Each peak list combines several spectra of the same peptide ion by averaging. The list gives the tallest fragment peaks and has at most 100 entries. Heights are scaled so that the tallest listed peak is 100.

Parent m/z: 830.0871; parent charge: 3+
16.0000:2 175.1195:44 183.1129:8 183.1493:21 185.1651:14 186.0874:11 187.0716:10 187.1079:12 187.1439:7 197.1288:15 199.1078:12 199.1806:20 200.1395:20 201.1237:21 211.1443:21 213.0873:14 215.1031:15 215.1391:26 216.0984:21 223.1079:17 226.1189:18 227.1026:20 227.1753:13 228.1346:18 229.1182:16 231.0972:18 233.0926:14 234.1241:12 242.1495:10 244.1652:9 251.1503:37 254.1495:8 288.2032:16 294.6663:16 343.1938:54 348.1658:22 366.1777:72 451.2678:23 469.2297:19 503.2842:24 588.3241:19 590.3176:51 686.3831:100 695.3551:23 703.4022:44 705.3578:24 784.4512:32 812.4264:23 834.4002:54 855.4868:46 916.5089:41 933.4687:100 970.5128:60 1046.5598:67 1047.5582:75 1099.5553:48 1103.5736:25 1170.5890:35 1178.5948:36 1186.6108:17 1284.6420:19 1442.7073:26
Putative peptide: DLHPELEVIGTNAEDAVPHYLR
Assignment confidence: 99%
Calculated mass: 2487.2394 Da
Backbone bonds with an ion: 18 of 21
Fragment annotation: 175.1195: y1 +R, 288.2032: y2 +L, 451.2678: y3 +Y, 588.3241: y4 +H, 294.6663: y4 2+, 343.1938: y5 2+ +P, 784.4512: y6 +V, 855.4868: y7 +A, 970.5128: y8 +D, 1099.5553: y9 +E, 1170.5890: y10 +A, 1284.6420: y11 +N, 1442.7073: y13 +GT, 229.1182: b2 +DL, 366.1777: b3 +H, 705.3578: b6 +PEL, 834.4002: b7 +E, 933.4687: b8 +V, 1046.5598: b9 +I, 1103.5736: b10 +G, 695.3551: b13 2+ +TNA, 1178.5948: y21-NH3 2+, 348.1658: b3-H2O, 1186.6108: b11-H2O, 201.1237: a2, 186.0874: int. NA, 187.0716: int. DA, 197.1288: int. VP, 199.1078: int. PE-CO, 216.0984: int. TN, 227.1026: int. PE, 251.1503: int. LH, 469.2297: int. PELE, 1047.5582: b9 isotope

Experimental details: Species sampled: Escherichia coli. Fragmentation was done with HCD.